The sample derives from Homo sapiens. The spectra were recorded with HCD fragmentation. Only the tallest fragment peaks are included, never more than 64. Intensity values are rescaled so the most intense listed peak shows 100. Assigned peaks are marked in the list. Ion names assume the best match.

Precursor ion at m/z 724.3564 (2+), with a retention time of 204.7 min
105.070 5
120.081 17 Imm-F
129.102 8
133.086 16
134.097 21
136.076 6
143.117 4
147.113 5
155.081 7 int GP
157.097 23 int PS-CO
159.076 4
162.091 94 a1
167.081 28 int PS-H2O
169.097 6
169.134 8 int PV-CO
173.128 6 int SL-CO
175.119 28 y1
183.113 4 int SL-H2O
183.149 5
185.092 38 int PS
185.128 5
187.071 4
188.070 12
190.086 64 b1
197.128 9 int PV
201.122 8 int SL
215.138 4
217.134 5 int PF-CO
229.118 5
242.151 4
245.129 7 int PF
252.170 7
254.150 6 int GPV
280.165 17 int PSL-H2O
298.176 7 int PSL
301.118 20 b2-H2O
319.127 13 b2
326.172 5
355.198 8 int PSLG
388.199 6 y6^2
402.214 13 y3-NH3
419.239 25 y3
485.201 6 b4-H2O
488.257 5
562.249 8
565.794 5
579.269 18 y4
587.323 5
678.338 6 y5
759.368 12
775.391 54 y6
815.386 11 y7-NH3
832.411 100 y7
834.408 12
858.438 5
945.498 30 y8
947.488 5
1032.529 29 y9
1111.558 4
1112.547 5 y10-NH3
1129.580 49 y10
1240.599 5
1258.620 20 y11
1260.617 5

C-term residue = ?
Residue: arginine (R).

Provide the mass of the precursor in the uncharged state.
That works out to 1446.698 Da: (m/z − 1.00728) × 2.

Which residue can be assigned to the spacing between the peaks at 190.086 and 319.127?
Taking the difference yields 129.041, in agreement with glutamate (E), residue mass 129.043.

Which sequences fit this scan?
[+42.0106]-FEPSLGPVC[+57.0215]PFR
Confidence in the match: 0.99
Other contenders: -